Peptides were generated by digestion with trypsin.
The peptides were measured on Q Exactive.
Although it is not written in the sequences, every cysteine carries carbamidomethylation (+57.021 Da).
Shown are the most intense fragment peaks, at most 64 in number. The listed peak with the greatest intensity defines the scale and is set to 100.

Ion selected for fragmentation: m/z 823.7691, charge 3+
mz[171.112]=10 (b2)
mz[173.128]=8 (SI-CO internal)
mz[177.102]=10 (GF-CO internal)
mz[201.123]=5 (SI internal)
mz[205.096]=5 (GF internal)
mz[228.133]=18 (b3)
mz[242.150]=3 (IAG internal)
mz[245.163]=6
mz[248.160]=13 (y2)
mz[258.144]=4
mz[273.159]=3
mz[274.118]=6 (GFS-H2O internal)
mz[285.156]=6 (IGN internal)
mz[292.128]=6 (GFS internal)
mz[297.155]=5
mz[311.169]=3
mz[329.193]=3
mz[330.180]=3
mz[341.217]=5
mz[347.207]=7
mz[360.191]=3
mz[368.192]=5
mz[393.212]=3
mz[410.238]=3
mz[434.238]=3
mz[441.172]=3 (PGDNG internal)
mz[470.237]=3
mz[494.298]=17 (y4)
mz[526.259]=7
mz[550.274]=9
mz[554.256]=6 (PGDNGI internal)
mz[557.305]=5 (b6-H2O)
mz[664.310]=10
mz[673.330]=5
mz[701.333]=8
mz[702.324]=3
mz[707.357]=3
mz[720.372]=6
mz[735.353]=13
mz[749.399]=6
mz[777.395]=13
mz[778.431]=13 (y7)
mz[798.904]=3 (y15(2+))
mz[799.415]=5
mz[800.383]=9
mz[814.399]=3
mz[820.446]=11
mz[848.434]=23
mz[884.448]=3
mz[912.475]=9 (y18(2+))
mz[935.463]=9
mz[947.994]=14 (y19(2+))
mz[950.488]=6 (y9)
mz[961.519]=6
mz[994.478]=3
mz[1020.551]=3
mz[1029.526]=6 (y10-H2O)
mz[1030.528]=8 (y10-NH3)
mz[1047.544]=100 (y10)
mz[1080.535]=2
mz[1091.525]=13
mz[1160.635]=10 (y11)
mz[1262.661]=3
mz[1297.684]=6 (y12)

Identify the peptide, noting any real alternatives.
{"GLGFSIAGGIGNQHIPGDNGIFVTK": 0.99}

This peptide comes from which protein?
DLG1 (MEDL_20733, A0A8S3RHZ5), residues 286 to 310.

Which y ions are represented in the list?
y2, y4, y7, y9, y10, y11, y12, y15, y18 and y19.

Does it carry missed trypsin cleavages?
Missed cleavages: none.

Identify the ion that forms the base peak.
The peak at m/z 1047.544 is assigned to y10, which represents the last 10 residues (PGDNGIFVTK), charge 1+.